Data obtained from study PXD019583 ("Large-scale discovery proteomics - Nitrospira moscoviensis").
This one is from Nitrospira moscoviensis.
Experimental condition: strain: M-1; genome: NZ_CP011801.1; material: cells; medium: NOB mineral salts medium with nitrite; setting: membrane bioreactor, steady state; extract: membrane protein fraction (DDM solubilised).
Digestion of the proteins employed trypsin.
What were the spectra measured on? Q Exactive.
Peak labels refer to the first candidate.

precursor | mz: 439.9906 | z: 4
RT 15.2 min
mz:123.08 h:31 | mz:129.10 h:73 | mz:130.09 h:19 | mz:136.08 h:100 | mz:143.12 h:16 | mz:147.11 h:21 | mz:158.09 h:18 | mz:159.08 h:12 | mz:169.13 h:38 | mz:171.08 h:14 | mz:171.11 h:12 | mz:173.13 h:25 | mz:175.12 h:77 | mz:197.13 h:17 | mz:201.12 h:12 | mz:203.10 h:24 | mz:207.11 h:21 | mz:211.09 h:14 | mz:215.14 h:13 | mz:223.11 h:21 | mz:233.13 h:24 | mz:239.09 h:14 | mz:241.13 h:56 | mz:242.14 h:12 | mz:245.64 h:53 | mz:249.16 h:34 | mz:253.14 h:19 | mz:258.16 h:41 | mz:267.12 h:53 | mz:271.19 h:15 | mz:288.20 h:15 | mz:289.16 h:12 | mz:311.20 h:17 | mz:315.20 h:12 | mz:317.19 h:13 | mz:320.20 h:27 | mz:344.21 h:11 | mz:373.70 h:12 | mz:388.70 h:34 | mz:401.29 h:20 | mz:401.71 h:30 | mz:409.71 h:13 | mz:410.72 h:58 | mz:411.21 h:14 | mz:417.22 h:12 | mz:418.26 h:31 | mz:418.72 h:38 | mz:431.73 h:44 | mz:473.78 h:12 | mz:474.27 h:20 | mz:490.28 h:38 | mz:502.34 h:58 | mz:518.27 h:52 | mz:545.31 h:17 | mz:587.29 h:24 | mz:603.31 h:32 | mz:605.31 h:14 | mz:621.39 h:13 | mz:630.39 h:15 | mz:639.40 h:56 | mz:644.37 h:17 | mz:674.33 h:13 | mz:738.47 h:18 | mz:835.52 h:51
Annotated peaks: 175.12 -> y1, 288.20 -> y2, 401.29 -> y3, 502.34 -> y4, 639.40 -> y5, 320.20 -> y5++, 738.47 -> y6, 835.52 -> y7, 418.26 -> y7++, 258.16 -> b2, 518.27 -> b4, 605.31 -> b5, 158.09 -> y1-NH3, 621.39 -> y5-H2O, 311.20 -> y5-H2O++, 473.78 -> y8-H2O++, 474.27 -> y8-NH3++, 241.13 -> b2-NH3, 587.29 -> b5-H2O, 674.33 -> b6-H2O, 490.28 -> a4, 169.13 -> int(PV-CO), 197.13 -> int(PV), 215.14 -> int(TL), 417.22 -> int(RPY), 136.08 -> imm. Y
Best candidate: TRPYSSTEPVHTLIR
Confidence: confident, 99%
Other candidates: none
Formula: C77H125N23O24
Error: +3.7 ppm
Bonds covered: 10 of 14
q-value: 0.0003
Organism: Nitrospira moscoviensis
Residues whose order the peaks leave open: T1-R2, P3-Y4, S6-E8